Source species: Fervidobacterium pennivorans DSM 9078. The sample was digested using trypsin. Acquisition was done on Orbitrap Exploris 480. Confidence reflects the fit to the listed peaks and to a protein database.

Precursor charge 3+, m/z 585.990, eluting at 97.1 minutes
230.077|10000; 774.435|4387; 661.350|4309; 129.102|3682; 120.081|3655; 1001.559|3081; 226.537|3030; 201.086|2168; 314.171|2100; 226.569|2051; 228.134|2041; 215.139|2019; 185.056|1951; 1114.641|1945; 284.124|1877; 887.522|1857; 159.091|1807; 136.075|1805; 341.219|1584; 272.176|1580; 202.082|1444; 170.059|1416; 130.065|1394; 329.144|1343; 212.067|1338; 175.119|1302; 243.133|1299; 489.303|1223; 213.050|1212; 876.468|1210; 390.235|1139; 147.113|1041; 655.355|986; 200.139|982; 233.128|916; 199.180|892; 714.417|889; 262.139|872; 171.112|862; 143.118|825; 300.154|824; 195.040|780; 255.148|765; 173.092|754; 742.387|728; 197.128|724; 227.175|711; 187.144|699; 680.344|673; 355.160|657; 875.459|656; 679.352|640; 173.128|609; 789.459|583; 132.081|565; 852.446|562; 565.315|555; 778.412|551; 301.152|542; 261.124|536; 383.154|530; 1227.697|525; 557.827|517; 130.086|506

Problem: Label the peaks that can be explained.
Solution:
y1 +K 147.11
y2 +D 262.14
y3 +K 390.24
y4 +V 489.30
y6 +GD 661.35
y7 +I 774.44
y8 +I 887.52
y9 +N 1001.56
y10 +L 1114.64
y10++ 557.83
b2 +DN 230.08
b3 +V 329.14
y1-H2O 129.10
y1-NH3 130.09
b2-H2O 212.07
b2-NH3 213.05
b4-NH3 383.15
a2 202.08
a3 301.15
int(VA-CO) 143.12
int(VA) 171.11
int(AE-CO) 173.09
int(IL-CO) 199.18
int(LN-CO) 200.14
int(AE) 201.09
int(EI-CO) 215.14
int(IL) 227.18
int(LN) 228.13
int(EI) 243.13
int(VAE) 300.15
int(AEI) 314.17
int(ILN) 341.22

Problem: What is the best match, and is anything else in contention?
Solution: DNVAEILNIIGDVKDK, secure